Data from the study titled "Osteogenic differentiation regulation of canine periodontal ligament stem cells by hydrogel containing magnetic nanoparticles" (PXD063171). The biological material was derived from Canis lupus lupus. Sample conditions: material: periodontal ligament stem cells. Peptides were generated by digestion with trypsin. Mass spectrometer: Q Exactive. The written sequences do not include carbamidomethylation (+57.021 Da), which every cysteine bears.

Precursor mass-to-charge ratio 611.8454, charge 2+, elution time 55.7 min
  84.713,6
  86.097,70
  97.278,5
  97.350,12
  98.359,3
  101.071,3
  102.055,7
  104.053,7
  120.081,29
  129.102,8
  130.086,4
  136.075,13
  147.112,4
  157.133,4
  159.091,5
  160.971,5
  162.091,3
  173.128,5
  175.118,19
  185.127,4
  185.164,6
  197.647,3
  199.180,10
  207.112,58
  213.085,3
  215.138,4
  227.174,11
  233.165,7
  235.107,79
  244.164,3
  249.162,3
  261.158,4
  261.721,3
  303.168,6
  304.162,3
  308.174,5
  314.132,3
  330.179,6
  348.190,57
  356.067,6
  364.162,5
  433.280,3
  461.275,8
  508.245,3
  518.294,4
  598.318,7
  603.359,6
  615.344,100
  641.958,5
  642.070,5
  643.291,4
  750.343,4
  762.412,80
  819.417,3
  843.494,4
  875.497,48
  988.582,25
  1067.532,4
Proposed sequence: SFLLFPTIER
Confidence in the match: 99%
Modifications: none
Chemical formula: C59H91N13O15
Calculated mass: 1221.6758 Da
Explained intensity: 79%
Bond coverage: 7 of 9
Assigned peaks:
  84.713,6 ?
  86.097,70 imm(L/I)
  97.278,5 ?
  97.350,12 ?
  98.359,3 ?
  101.071,3 ?
  102.055,7 imm(E)
  104.053,7 ?
  120.081,29 imm(F)
  129.102,8 ?
  130.086,4 ?
  136.075,13 ?
  147.112,4 ?
  157.133,4 ?
  159.091,5 ?
  160.971,5 ?
  162.091,3 ?
  173.128,5 ?
  175.118,19 y1
  185.127,4 ?
  185.164,6 ?
  197.647,3 ?
  199.180,10 LL-CO internal
  207.112,58 a2
  213.085,3 ?
  215.138,4 TI internal
  227.174,11 LL internal
  233.165,7 FL-CO internal
  235.107,79 b2
  244.164,3 ?
  249.162,3 ?
  261.158,4 FL internal
  261.721,3 ?
  303.168,6 ?
  304.162,3 y2
  308.174,5 y5^2
  314.132,3 ?
  330.179,6 b3-H2O
  348.190,57 b3
  356.067,6 ?
  364.162,5 ?
  433.280,3 a4
  461.275,8 b4
  508.245,3 ?
  518.294,4 y4
  598.318,7 y5-NH3
  603.359,6 ?
  615.344,100 y5
  641.958,5 ?
  642.070,5 ?
  643.291,4 ?
  750.343,4 ?
  762.412,80 y6
  819.417,3 ?
  843.494,4 ?
  875.497,48 y7
  988.582,25 y8
  1067.532,4 ?